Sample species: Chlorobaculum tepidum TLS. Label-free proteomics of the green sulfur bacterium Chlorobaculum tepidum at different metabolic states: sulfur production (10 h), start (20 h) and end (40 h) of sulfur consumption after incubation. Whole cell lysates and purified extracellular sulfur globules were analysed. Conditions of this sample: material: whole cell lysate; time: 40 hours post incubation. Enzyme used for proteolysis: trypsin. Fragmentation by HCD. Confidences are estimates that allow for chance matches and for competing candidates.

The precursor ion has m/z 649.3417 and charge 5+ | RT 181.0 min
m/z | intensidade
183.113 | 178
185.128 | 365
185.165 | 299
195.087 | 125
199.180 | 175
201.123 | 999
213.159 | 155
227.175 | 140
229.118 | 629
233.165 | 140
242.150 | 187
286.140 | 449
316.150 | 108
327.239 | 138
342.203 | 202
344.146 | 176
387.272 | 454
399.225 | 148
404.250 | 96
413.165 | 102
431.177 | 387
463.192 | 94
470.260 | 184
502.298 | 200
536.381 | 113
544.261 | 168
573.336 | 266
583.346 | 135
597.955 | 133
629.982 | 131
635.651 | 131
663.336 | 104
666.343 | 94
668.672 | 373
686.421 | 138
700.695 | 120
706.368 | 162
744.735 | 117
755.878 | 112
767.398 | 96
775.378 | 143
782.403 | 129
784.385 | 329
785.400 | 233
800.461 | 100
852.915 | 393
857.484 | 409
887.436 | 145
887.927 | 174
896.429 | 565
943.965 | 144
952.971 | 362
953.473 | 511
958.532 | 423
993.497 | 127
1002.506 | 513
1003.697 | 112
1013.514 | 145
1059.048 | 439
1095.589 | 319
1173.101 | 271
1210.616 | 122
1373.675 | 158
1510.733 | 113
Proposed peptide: ALGIDLSDIDIIVLSHGHYDHTGNLADVLR
Reliability: 99%
Next best: none
Modifications: none | Theoretical neutral mass: 3241.6731 Da | Cleavages seen: 24 of 29 | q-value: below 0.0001 | From protein: Metallo-beta-lactamase domain-containing protein (CT0187, Q8KFY3) | Observed mass: 3241.672 Da
Peak labels:
* 183.113 = internal LS-H2O
* 185.128 = b2+
* 185.165 = internal IV-CO
* 195.087 = internal HG
* 199.180 = internal II-CO
* 201.123 = internal LS
* 213.159 = internal IV
* 227.175 = internal II
* 229.118 = internal ID
* 242.150 = b3+
* 286.140 = internal GID
* 316.150 = internal DLS
* 342.203 = internal IDL
* 344.146 = internal DID
* 387.272 = y3+
* 399.225 = internal LGID
* 431.177 = internal DLSD
* 470.260 = b5+
* 502.298 = y4+
* 573.336 = y5+
* 583.346 = b6+
* 597.955 = y16+++
* 635.651 = y17+++
* 668.672 = y18+++
* 686.421 = y6+
* 706.368 = y19+++
* 755.878 = y13++
* 767.398 = b8-H2O+
* 775.378 = y14-H2O++
* 782.403 = y21+++
* 784.385 = y14++
* 785.400 = b8+
* 800.461 = y7+
* 852.915 = y15++
* 857.484 = y8+
* 896.429 = y16++
* 943.965 = y17-H2O++
* 952.971 = y17++
* 953.473 = y17++ isotope
* 958.532 = y9+
* 993.497 = y18-H2O++
* 1002.506 = y18++
* 1013.514 = b10+
* 1059.048 = y19++
* 1095.589 = y10+
* 1173.101 = y21++
* 1210.616 = y11+
* 1373.675 = y12+
* 1510.733 = y13+